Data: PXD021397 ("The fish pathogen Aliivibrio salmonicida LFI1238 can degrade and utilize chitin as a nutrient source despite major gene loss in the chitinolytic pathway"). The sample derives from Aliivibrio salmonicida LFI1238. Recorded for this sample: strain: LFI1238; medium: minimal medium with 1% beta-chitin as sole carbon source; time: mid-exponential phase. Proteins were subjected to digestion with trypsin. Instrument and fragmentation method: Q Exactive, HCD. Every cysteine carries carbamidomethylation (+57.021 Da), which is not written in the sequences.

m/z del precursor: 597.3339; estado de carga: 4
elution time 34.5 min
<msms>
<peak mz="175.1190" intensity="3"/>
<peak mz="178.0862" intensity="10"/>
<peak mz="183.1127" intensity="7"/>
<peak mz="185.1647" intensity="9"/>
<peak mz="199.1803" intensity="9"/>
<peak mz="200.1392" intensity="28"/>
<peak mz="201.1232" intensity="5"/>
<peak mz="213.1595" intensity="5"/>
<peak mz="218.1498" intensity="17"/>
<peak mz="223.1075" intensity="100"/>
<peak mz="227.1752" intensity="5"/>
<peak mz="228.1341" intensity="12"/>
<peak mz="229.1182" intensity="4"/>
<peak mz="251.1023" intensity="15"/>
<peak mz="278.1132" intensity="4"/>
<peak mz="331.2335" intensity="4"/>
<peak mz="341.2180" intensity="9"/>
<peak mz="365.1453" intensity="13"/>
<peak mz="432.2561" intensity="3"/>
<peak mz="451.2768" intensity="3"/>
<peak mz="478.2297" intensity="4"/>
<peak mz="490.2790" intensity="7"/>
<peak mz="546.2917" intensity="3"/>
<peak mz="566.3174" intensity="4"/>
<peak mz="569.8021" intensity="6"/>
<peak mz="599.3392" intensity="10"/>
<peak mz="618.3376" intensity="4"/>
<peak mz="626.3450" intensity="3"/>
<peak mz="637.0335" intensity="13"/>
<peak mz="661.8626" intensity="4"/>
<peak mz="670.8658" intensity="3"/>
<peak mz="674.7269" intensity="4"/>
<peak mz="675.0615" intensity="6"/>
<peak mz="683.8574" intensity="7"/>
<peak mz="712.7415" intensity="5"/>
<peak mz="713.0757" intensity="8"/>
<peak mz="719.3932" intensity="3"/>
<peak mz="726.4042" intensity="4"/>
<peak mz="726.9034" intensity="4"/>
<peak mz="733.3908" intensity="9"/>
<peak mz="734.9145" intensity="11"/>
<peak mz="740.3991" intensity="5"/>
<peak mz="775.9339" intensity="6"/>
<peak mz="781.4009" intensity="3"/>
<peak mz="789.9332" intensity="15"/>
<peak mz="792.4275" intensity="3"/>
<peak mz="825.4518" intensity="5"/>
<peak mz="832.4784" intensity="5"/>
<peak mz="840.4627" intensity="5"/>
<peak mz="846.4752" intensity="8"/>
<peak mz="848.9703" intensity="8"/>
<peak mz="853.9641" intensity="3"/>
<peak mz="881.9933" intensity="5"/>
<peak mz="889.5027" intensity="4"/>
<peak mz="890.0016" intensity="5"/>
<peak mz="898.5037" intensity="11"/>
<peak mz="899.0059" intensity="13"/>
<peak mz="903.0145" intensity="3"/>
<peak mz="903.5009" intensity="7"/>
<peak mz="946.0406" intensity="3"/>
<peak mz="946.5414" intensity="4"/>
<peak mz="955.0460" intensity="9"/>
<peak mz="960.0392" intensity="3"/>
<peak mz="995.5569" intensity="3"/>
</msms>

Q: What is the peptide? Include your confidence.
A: SYNLLVIDGRPAADRDSIVIAK (99%)

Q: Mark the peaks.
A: y2 +AK (218.15), y3 +I (331.23), y8(2+) (451.28), y14(2+) (734.91), y14(3+) (490.28), y15(2+) +D (792.43), y16(2+) +I (848.97), y17(2+) +V (898.50), y17(3+) (599.34), y18(2+) +L (955.05), y18(3+) (637.03), y19(3+) +L (674.73), y20(3+) +N (712.74), b2 +SY (251.10), b3 +N (365.15), b4 +L (478.23), y2-H2O (200.14), y2-NH3 (201.12), y14-NH3(2+) (726.40), y16-NH3(2+) (840.46), y17-H2O(2+) (889.50), y18-H2O(2+) (946.04), y18-NH3(2+) (946.54), a2 (223.11), internal-LV-CO (185.16), internal-LL-CO (199.18), internal-LV (213.16), internal-LL (227.18), internal-NL (228.13), internal-ID (229.12), internal-YN (278.11), internal-NLL (341.22), y19(3+) isotope (675.06), y20(3+) isotope (713.08), y14-NH3(2+) isotope (726.90), y17-H2O(2+) isotope (890.00), y17(2+) isotope (899.01)

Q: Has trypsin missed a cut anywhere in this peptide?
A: The chain stayed uncut after R15, which makes 1.

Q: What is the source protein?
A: DNA-binding protein, putative plasmid partition protein (VSAL_p320_08, B6ET51), residues 82 to 103.